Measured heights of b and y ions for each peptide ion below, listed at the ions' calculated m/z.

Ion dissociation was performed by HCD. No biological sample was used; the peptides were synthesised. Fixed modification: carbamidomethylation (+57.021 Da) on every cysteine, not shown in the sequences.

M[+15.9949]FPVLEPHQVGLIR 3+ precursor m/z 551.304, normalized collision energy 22
m=295.111 i=20 "b2"
m=460.277 i=9 "y8++"
m=524.799 i=2 "y9++"
m=557.377 i=1 "y5"
m=581.341 i=7 "y10++"
m=630.875 i=3 "y11++"
m=679.401 i=100 "y12++"
m=685.436 i=2 "y6"
m=733.359 i=2 "b6"
m=752.935 i=2 "y13++"
m=919.547 i=4 "y8"

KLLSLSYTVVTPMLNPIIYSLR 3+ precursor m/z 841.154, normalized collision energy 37
m=175.119 i=40 "y1"
m=242.186 i=8 "b2"
m=288.203 i=5 "y2"
m=355.270 i=6 "b3"
m=375.235 i=9 "y3"
m=431.263 i=7 "y7++"
m=442.302 i=3 "b4"
m=538.298 i=19 "y4"
m=555.386 i=11 "b5"
m=603.361 i=3 "b11++"
m=642.419 i=9 "b6"
m=651.382 i=36 "y5"
m=764.466 i=15 "y6"
m=805.482 i=14 "b7"
m=861.519 i=100 "y7"
m=906.529 i=28 "b8"
m=975.562 i=49 "y8"
m=1005.598 i=23 "b9"
m=1088.646 i=26 "y9"
m=1104.666 i=8 "b10"
m=1205.714 i=7 "b11"
m=1219.687 i=11 "y10"
m=1316.740 i=66 "y11"
m=1417.787 i=7 "y12"

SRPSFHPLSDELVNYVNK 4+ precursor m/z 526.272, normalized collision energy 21
m=147.113 i=1 "y1"
m=261.156 i=4 "y2"
m=319.169 i=6 "y5++"
m=360.224 i=7 "y3"
m=368.703 i=7 "y6++"
m=425.245 i=2 "y7++"
m=456.230 i=1 "b12+++"
m=489.253 i=3 "b13+++"
m=505.264 i=2 "b9++"
m=523.287 i=10 "y4"
m=562.778 i=7 "b10++"
m=581.621 i=1 "b15+++"
m=620.316 i=4 "y16+++"
m=627.299 i=70 "b11++"
m=637.330 i=48 "y5"
m=683.841 i=100 "b12++"
m=712.353 i=2 "b6"
m=733.375 i=12 "b13++"
m=736.399 i=12 "y6"
m=790.397 i=8 "b14++"

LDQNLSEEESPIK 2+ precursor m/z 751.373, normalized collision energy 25
m=147.113 i=9 "y1"
m=229.118 i=8 "b2"
m=357.177 i=10 "b3"
m=357.250 i=17 "y3"
m=444.282 i=18 "y4"
m=471.220 i=17 "b4"
m=573.324 i=2 "y5"
m=584.304 i=22 "b5"
m=637.317 i=30 "y11++"
m=694.831 i=4 "y12++"
m=702.367 i=12 "y6"
m=831.409 i=20 "y7"
m=918.441 i=100 "y8"
m=1031.526 i=28 "y9"
m=1145.568 i=31 "y10"
m=1273.627 i=3 "y11"
m=1388.654 i=3 "y12"

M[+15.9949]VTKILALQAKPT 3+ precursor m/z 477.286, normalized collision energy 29
m=120.066 i=14 "y1"
m=217.118 i=100 "y2"
m=247.111 i=23 "b2"
m=272.658 i=13 "y5++"
m=295.173 i=4 "b5++"
m=329.200 i=30 "y6++"
m=345.213 i=24 "y3"
m=348.159 i=10 "b3"
m=351.715 i=10 "b6++"
m=364.719 i=9 "y7++"
m=387.233 i=20 "b7++"
m=416.250 i=63 "y4"
m=421.261 i=5 "y8++"
m=443.775 i=6 "b8++"
m=476.254 i=12 "b4"
m=541.850 i=5 "y10++"
m=544.309 i=75 "y5"
m=589.338 i=33 "b5"
m=592.374 i=20 "y11++"
m=641.908 i=6 "y12++"
m=657.393 i=41 "y6"
m=702.422 i=22 "b6"
m=728.430 i=24 "y7"
m=773.459 i=64 "b7"
m=841.514 i=9 "y8"
m=886.543 i=8 "b8"
m=954.598 i=7 "y9"
m=1085.639 i=2 "b10"

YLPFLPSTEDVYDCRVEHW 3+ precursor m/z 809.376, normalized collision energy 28
m=205.097 i=2 "y1"
m=277.155 i=9 "b2"
m=342.156 i=6 "y2"
m=443.703 i=3 "y6++"
m=471.199 i=1 "y3"
m=521.276 i=4 "b4"
m=632.282 i=2 "y9++"
m=634.360 i=2 "b5"
m=804.841 i=3 "y12++"
m=848.357 i=5 "y13++"
m=886.399 i=6 "y6"
m=896.883 i=100 "y14++"
m=953.425 i=22 "y15++"
m=1001.426 i=2 "y7"
m=1026.960 i=7 "y16++"
m=1075.486 i=25 "y17++"
m=1164.489 i=3 "y8"
m=1263.557 i=2 "y9"
m=1378.584 i=1 "y10"
m=1792.760 i=2 "y14"

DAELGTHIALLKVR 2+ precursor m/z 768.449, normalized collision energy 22
m=175.119 i=38 "y1"
m=316.114 i=47 "b3"
m=402.282 i=26 "y3"
m=475.319 i=17 "y8++"
m=515.366 i=16 "y4"
m=554.353 i=25 "y10++"
m=610.896 i=69 "y11++"
m=675.417 i=47 "y12++"
m=699.488 i=46 "y6"
m=710.935 i=100 "y13++"
m=724.326 i=40 "b7"
m=812.572 i=33 "y7"
m=837.410 i=44 "b8"
m=949.631 i=43 "y8"
m=1107.700 i=50 "y10"

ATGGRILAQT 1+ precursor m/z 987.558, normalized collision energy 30
m=230.114 i=7 "b3"
m=248.124 i=10 "y2"
m=432.245 i=5 "y4"
m=443.236 i=82 "b5"
m=556.320 i=17 "b6"
m=669.404 i=20 "b7"
m=740.441 i=42 "b8"
m=758.452 i=10 "y7"
m=815.473 i=13 "y8"
m=868.500 i=100 "b9"

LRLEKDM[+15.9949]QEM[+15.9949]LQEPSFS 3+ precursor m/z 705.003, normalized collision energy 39
m=106.050 i=24 "y1"
m=253.118 i=100 "y2"
m=270.192 i=38 "b2"
m=340.150 i=11 "y3"
m=383.277 i=19 "b3"
m=437.203 i=64 "y4"
m=451.742 i=7 "b7++"
m=512.319 i=76 "b4"
m=515.771 i=21 "b8++"
m=580.292 i=39 "b9++"
m=640.414 i=24 "b5"
m=653.810 i=60 "b10++"
m=755.441 i=55 "b6"
m=774.381 i=14 "b12++"
m=807.388 i=13 "y7"
m=838.903 i=8 "b13++"
m=902.476 i=13 "b7"
m=1030.535 i=9 "b8"
m=1159.578 i=15 "b9"

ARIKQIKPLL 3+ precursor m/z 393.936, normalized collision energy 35
m=132.102 i=92 "y1"
m=228.146 i=98 "b2"
m=245.186 i=19 "y2"
m=299.195 i=17 "b5++"
m=341.230 i=44 "b3"
m=342.239 i=82 "y3"
m=355.737 i=6 "b6++"
m=419.785 i=31 "b7++"
m=420.289 i=13 "y7++"
m=468.311 i=30 "b8++"
m=469.325 i=100 "b4"
m=470.334 i=43 "y4"
m=524.853 i=16 "b9++"
m=597.383 i=37 "b5"
m=710.467 i=34 "b6"
m=711.476 i=12 "y6"
m=838.562 i=46 "b7"
m=839.571 i=15 "y7"
m=952.655 i=10 "y8"